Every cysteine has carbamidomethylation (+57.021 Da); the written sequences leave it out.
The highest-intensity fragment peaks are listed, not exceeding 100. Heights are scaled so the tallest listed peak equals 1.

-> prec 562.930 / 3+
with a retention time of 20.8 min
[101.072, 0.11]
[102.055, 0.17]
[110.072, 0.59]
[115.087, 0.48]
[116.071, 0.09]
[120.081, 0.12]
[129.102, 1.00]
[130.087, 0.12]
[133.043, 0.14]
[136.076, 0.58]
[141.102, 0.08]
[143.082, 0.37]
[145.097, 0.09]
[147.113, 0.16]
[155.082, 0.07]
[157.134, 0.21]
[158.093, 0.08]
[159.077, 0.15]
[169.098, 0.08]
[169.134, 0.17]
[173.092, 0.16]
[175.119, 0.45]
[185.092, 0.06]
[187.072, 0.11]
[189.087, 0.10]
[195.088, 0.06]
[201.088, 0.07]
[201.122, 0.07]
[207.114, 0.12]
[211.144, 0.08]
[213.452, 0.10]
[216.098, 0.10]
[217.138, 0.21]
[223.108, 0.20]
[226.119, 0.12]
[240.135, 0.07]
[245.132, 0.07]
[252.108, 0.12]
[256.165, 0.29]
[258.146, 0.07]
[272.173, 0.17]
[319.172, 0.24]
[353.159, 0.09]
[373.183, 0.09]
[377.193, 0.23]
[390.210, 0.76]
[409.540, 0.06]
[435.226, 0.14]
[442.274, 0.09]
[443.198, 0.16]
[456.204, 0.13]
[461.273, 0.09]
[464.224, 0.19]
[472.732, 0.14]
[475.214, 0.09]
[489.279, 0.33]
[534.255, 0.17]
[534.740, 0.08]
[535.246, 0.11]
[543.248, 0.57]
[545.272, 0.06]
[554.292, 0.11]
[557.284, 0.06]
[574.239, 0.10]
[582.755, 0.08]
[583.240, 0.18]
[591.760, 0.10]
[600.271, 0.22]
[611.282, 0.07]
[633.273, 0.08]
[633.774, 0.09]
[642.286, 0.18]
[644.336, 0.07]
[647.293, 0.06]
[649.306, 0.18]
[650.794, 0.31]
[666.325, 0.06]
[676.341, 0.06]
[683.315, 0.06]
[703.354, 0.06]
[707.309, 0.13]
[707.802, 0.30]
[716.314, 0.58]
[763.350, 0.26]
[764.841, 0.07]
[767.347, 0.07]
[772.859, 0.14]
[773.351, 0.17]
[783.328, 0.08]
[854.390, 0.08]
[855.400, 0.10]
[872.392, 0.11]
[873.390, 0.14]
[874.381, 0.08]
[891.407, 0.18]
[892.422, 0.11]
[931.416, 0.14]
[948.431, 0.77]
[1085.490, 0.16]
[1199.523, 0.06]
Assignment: AAIMTNHGQNCVAGSR - 99%
PTMs: only the fixed ones
Monoisotopic mass: 1685.7726 Da
Share of listed intensity explained: 53%
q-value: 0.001
Observed mass: 1685.768 Da
Interpreted peaks:
immonium Q	101.072
immonium H	110.072
a2	115.087
immonium C(cam)	133.043
b2	143.082
y1-17	158.093
y1	175.119
int. HG	195.088
int. TN	216.098
int. IM-28	217.138
int. IM	245.132
int. NH	252.108
b3	256.165
y3	319.172
int. TNH	353.159
y4-17	373.183
y4	390.210
y5	489.279
y10-17(2+)	534.740
y10-17(2+)+i	535.246
y10(2+)	543.248
y11-17(2+)	591.760
y11(2+)	600.271
y12-17(2+)	642.286
y6	649.306
y12(2+)	650.794
y13-18(2+)	707.309
y13-17(2+)	707.802
y13(2+)	716.314
y7	763.350
y14(2+)	772.859
y8-18	873.390
y8-17	874.381
y8	891.407
y9	948.431
y10	1085.490
y11	1199.523

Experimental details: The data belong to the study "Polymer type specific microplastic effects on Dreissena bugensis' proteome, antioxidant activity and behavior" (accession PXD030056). The sample under study is from Dreissena rostriformis bugensis. The sample: material: digestive gland. Protease: trypsin. For these measurements the instrument was Q Exactive HF-X.